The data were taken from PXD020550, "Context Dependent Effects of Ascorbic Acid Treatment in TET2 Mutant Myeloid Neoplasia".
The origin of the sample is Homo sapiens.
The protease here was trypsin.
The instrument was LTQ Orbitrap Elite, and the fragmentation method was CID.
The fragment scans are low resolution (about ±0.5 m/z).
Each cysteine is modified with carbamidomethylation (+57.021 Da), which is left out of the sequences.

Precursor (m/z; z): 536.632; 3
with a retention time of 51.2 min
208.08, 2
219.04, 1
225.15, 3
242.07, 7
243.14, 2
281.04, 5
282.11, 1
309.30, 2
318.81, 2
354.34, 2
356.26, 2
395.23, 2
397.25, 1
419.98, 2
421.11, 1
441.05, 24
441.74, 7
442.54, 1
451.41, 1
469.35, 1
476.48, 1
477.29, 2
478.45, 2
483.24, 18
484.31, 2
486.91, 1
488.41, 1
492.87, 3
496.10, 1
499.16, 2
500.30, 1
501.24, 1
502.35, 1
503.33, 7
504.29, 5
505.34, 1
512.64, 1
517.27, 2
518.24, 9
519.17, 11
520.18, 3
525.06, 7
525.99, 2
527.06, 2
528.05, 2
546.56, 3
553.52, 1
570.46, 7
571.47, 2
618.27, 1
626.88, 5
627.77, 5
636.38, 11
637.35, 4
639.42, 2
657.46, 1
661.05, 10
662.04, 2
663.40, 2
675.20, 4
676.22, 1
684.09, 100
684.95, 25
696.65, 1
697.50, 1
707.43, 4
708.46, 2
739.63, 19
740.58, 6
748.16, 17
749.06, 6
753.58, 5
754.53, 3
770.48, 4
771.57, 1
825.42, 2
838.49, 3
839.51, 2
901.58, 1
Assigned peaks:
| m/z | ion |
|---|---|
| 225.15 | b2-NH3 |
| 242.07 | b2 |
| 518.24 | y9-H2O++ or y9-NH3++ |
| 570.46 | y10++ |
| 626.88 | y11++ |
| 636.38 | y5 |
| 637.35 | y5 isotope |
| 684.09 | y12++ |
| 707.43 | y6 |
| 708.46 | y6 isotope |
| 748.16 | y13++ |
| 770.48 | b7 |
| 771.57 | b7 isotope |
| 838.49 | y7 |
Best match: LQNLSTLMAPTYKK
ID confidence: 99%
Molecular formula: C72H122N18O21S; Intensity explained: 42%; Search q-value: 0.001; Organism: Homo sapiens; Peptide ends: one end was not made by the enzyme; Order not fixed by the main ion series: S5-L7, P10-K14